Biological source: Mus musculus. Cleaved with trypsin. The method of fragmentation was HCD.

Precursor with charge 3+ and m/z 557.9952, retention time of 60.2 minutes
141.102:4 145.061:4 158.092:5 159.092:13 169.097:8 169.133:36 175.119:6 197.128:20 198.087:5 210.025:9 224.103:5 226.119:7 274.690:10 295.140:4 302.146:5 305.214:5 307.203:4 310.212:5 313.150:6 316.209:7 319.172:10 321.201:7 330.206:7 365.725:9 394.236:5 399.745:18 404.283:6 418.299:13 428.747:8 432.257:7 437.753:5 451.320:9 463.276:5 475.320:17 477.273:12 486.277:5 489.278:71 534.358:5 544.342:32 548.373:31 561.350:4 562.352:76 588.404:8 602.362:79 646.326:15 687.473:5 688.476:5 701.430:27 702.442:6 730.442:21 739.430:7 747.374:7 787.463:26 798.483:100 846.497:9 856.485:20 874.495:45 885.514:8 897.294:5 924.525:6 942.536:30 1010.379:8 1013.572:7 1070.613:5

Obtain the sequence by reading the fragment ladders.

The uncharged mass of the precursor at m/z 557.9952 (3+) is 1670.964 Da.

y fragments, read from the C-terminus, starting with one water and one proton (19.018):
y1 175.119: +156.101 = R
y3 319.172: +144.053 = possibly G + S (order not shown)
y4 432.257: +113.085 = L/I
y5 489.278: +57.021 = G
y6 602.362: +113.084 = L/I
y7 701.430: +99.068 = V
y8 798.483: +97.053 = P
y9 885.514: +87.031 = S
y10 942.536: +57.022 = G
y11 1013.572: +71.036 = A
The gap from the last y ion to the whole peptide (MH+) is 658.40, which corresponds to a gap (residues unknown)

Series: b; read from: N-terminus; start: a proton (1.007):
b1 418.299: +417.292 = L/I with the terminal +304.21
b2 475.320: +57.021 = G
b3 562.352: +87.032 = S
b5 730.442: +168.090 = possibly A + P (order not shown)
b6 787.463: +57.021 = G
b7 874.495: +87.032 = S
b9 1070.613: +196.118 = possibly P + V (order not shown)

The complement of y 1013.572 lies 97.05 from b 562.352: P

From these steps alone: (+304.21)-LGSPAGSPVLGL[144.053 Da]R. I and L are not distinguished.

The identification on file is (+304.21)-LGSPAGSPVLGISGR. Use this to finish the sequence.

SG accounts for the 144.053 gap (calc. 144.053).
Calculated mass 1670.964 Da; observed 1670.964 Da.

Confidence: 0.99
Annotated peaks: 798.48 = y8 | 602.36 = y6 | 562.35 = b3 | 489.28 = y5 | 874.50 = b7 | 169.13 = internal PV-28 | 544.34 = b3-18 | 942.54 = y10 | 701.43 = y7 | 787.46 = b6 | 730.44 = b5 | 856.49 = b7-18 | 197.13 = internal PV | 399.75 = y8^2 | 475.32 = b2 | 418.30 = b1 | 319.17 = y3 | 846.50 = a7 | 169.10 = internal PA | 885.51 = y9 | 1013.57 = y11 | 432.26 = y4 | 226.12 = internal PAG | 702.44 = a5 | 313.15 = internal GSPA | 175.12 = y1 | 924.53 = y10-18 | 305.21 = whole tag | 302.15 = y3-17 | 534.36 = a3 | 310.21 = internal PVL | 158.09 = y1-17 | 1070.61 = b9 | 141.10 = internal PA-28 | 145.06 = internal GS